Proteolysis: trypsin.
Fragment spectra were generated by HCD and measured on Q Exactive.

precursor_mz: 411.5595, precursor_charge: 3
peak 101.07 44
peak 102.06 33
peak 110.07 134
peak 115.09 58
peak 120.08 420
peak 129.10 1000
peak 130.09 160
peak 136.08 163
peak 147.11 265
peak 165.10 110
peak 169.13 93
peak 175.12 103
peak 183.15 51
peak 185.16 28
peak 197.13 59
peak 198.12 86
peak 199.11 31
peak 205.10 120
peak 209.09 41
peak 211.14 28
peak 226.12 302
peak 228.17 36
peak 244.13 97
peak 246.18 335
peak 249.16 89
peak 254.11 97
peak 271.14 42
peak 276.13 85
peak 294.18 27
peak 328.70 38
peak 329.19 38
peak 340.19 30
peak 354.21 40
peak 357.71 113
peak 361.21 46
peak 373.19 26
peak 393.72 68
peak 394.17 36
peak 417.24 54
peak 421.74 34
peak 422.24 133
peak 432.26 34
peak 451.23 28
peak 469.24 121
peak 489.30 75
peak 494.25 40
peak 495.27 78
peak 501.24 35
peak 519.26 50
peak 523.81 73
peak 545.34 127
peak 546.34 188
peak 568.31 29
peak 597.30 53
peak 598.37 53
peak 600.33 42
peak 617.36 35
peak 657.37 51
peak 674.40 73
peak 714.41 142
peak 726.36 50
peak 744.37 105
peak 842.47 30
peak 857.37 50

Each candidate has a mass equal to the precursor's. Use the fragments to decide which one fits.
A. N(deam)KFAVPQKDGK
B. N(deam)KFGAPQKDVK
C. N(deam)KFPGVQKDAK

Candidate B.

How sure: confident, 99%
Interpreted peaks: 101.07 is imm. Q | 120.08 is imm. F | 129.10 is y_1-18 | 130.09 is y_1-17 | 147.11 is y_1 | 226.12 is b_2-18 | 228.17 is y_2-18 | 244.13 is b_2 | 246.18 is y_2 | 276.13 is int FGA | 354.21 is int PQK | 357.71 is y_6(2+) | 361.21 is y_3 | 373.19 is b_3-18 | 421.74 is y_8(2+) | 469.24 is int PQKD | 489.30 is y_4 | 494.25 is b_9(2+) | 495.27 is y_9(2+) | 501.24 is b_5-18 | 519.26 is b_5 | 568.31 is int PQKDV | 600.33 is y_5-17 | 617.36 is y_5 | 714.41 is y_6 | 726.36 is b_7-18 | 744.37 is b_7 | 842.47 is y_8